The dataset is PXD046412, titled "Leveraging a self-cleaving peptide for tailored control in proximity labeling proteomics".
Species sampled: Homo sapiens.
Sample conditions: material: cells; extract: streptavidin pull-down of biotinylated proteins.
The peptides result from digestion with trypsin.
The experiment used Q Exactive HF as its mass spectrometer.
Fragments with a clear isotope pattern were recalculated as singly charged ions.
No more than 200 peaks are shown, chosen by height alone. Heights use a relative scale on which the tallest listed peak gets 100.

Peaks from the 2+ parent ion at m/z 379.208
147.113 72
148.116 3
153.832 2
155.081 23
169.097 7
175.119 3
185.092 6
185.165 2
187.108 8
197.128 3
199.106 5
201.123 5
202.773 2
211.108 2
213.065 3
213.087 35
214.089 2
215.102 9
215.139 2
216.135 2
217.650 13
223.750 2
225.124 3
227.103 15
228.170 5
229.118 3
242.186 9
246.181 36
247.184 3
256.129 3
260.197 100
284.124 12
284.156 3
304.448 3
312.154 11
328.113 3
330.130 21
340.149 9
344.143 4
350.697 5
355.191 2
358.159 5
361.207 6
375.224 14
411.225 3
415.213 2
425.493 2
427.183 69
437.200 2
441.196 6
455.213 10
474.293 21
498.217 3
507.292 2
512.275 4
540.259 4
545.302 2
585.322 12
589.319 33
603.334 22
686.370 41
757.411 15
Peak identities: 147.11 -> y1 | 148.12 -> y1 isotope | 155.08 -> b2 | 242.19 -> y2-H2O | 256.13 -> a3 | 260.20 -> y2 | 284.12 -> b3 | 344.14 -> internal EVD | 350.70 -> y6++ | 375.22 -> y3 | 441.20 -> internal PEVD | 474.29 -> y4 | 498.22 -> b5 | 585.32 -> y5-H2O | 603.33 -> y5 | 757.41 -> p
Interpretation: GPEVDIK - 0.80; else APDVDIK - 0.10
Precursor neutral mass: 756.401 Da